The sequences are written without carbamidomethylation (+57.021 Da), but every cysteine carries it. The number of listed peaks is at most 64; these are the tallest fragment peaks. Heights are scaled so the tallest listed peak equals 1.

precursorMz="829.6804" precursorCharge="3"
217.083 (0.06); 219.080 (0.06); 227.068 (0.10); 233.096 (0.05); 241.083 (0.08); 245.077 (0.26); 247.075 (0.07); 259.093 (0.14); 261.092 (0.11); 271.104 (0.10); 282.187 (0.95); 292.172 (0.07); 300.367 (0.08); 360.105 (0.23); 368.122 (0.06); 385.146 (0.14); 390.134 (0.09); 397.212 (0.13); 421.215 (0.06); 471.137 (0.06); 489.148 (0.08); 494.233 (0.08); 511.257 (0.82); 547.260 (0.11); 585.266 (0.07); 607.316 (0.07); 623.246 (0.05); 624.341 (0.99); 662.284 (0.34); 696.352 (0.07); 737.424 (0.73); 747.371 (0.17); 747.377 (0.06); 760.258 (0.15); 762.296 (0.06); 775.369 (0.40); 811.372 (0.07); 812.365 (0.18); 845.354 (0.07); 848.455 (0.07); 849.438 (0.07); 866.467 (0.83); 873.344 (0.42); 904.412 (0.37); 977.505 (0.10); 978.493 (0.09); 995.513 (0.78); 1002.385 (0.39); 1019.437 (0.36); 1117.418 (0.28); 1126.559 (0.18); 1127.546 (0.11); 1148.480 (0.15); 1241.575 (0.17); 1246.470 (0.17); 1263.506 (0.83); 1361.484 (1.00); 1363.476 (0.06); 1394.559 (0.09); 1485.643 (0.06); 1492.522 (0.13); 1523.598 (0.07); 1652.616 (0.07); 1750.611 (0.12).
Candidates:
1. R(+6)EEGS(ph)DIEDEDMEELLNDTR(+6) - high, 99%
Theoretical neutral mass: 2486.0195 Da
Explained intensity: 91%
Bonds covered: 15 of 19
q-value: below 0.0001
Protein's organism: Homo sapiens
Order not shown by the fragments: R1-E2, G4-D6, T19-R20
Interpreted peaks:
217.083 (0.06) [internal DT]; 219.080 (0.06) [internal DM-CO]; 227.068 (0.10) [internal ED-H2O]; 233.096 (0.05) [internal ME-CO]; 241.083 (0.08) [internal EE-H2O]; 245.077 (0.26) [internal ED]; 247.075 (0.07) [internal DM]; 259.093 (0.14) [internal EE]; 261.092 (0.11) [internal ME]; 271.104 (0.10) [unassigned]; 282.187 (0.95) [y2]; 292.172 (0.07) [b2]; 300.367 (0.08) [unassigned]; 360.105 (0.23) [internal DED]; 368.122 (0.06) [unassigned]; 385.146 (0.14) [unassigned]; 390.134 (0.09) [internal MEE]; 397.212 (0.13) [y3]; 421.215 (0.06) [b3]; 471.137 (0.06) [unassigned]; 489.148 (0.08) [internal EDED]; 494.233 (0.08) [y4-NH3]; 511.257 (0.82) [y4]; 547.260 (0.11) [b5-H3PO4]; 585.266 (0.07) [unassigned]; 607.316 (0.07) [y5-NH3]; 623.246 (0.05) [unassigned]; 624.341 (0.99) [y5]; 662.284 (0.34) [b6-H3PO4]; 696.352 (0.07) [unassigned]; 737.424 (0.73) [y6]; 747.371 (0.17) [unassigned]; 747.377 (0.06) [unassigned]; 760.258 (0.15) [b6]; 762.296 (0.06) [b13-H3PO4²⁺]; 775.369 (0.40) [b7-H3PO4]; 811.372 (0.07) [unassigned]; 812.365 (0.18) [unassigned]; 845.354 (0.07) [a7]; 848.455 (0.07) [y7-H2O]; 849.438 (0.07) [y7-NH3]; 866.467 (0.83) [y7]; 873.344 (0.42) [b7]; 904.412 (0.37) [b8-H3PO4]; 977.505 (0.10) [y8-H2O]; 978.493 (0.09) [y8-NH3]; 995.513 (0.78) [y8]; 1002.385 (0.39) [b8]; 1019.437 (0.36) [b9-H3PO4]; 1117.418 (0.28) [b9]; 1126.559 (0.18) [y9]; 1127.546 (0.11) [unassigned]; 1148.480 (0.15) [b10-H3PO4]; 1241.575 (0.17) [y10]; 1246.470 (0.17) [b10]; 1263.506 (0.83) [b11-H3PO4]; 1361.484 (1.00) [b11]; 1363.476 (0.06) [unassigned]; 1394.559 (0.09) [b12-H3PO4]; 1485.643 (0.06) [y12]; 1492.522 (0.13) [b12]; 1523.598 (0.07) [b13-H3PO4]; 1652.616 (0.07) [b14-H3PO4]; 1750.611 (0.12) [b14].

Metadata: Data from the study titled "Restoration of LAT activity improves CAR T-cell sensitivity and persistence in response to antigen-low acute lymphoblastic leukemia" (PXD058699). The sample was prepared from Homo sapiens. Protein digestion was performed with trypsin. Instrument for these spectra: Q Exactive HF-X. Note that fragments of known charge are reported as if singly charged.